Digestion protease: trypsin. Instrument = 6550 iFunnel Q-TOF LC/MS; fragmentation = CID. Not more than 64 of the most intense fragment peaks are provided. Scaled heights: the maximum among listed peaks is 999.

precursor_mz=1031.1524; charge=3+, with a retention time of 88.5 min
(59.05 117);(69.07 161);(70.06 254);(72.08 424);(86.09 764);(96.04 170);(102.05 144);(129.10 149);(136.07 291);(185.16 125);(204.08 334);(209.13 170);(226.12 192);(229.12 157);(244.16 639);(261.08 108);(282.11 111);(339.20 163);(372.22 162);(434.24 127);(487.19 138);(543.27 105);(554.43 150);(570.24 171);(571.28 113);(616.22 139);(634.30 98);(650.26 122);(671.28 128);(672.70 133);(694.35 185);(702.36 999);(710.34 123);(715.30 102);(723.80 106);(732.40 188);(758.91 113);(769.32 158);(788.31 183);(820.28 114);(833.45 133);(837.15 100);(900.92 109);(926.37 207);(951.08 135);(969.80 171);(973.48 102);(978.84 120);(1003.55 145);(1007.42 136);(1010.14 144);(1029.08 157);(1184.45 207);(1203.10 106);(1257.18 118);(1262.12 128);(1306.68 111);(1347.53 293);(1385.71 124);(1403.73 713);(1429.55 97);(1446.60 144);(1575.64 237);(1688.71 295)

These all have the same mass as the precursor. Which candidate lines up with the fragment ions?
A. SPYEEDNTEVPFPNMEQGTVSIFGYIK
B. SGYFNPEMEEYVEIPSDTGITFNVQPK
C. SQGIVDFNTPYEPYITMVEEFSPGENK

B, sequence SGYFNPEMEEYVEIPSDTGITFNVQPK.

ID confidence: 99%
Peak annotations: y13 2+ (702.36); imm(L/I) (86.09); y13 (1403.73); y2 (244.16); imm(V) (72.08); b14 (1688.71); b11 (1347.53); imm(Y) (136.07); imm(P) (70.06); b13 (1575.64); b8 (926.37); b10 (1184.45); y6 (732.40); y3 (372.22); internal VE (229.12); y1-H2O (129.10); y9 (1003.55); b12 (1446.60); internal PEME (487.19); y7 (833.45); y22 2+ (1262.12); y13-H2O (1385.71); y14 2+ (758.91); y12 (1306.68); b12-NH3 (1429.55)